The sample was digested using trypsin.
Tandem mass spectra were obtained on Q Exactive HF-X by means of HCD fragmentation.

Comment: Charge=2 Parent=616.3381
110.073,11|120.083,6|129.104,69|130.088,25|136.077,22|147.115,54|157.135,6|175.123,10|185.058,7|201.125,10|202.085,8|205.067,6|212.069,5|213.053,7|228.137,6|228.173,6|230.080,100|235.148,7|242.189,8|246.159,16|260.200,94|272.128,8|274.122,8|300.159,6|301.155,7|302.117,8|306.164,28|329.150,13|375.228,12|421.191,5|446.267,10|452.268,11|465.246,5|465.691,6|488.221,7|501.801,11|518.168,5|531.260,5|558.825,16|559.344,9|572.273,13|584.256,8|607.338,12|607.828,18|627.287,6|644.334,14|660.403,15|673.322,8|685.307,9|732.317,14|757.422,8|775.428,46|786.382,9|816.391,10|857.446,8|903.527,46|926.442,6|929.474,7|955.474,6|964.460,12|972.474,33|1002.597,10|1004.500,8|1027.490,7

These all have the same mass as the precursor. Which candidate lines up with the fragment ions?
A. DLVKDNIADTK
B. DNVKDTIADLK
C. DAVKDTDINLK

Choose B, DNVKDTIADLK. Matched ions (b and y): 2 for A, 17 for B and 4 for C.

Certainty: very high
Labelled peaks: 129.104 [y(1)-H2O]; 130.088 [y(1)-NH3]; 147.115 [y(1)]; 202.085 [a(2)]; 212.069 [b(2)-H2O]; 213.053 [b(2)-NH3]; 228.173 [internal-VK]; 230.080 [b(2)]; 242.189 [y(2)-H2O]; 260.200 [y(2)]; 300.159 [internal-IAD]; 301.155 [a(3)]; 329.150 [b(3)]; 375.228 [y(3)]; 446.267 [y(4)]; 452.268 [y(8)^2]; 501.801 [y(9)^2]; 558.825 [y(10)^2]; 572.273 [b(5)]; 607.338 [precursor-H2O^2]; 607.828 [precursor-NH3^2]; 660.403 [y(6)]; 673.322 [b(6)]; 757.422 [y(7)-H2O]; 775.428 [y(7)]; 857.446 [b(8)]; 903.527 [y(8)]; 972.474 [b(9)]; 1002.597 [y(9)]
Likely interfering peptide: GDVYVHGYREDGDITTTYDMR [z=4] - 175.123 [y(1)]; 272.128 [b(3)]; 306.164 [y(2)]; 421.191 [y(3)]; 584.256 [y(4)]; 685.307 [y(5)]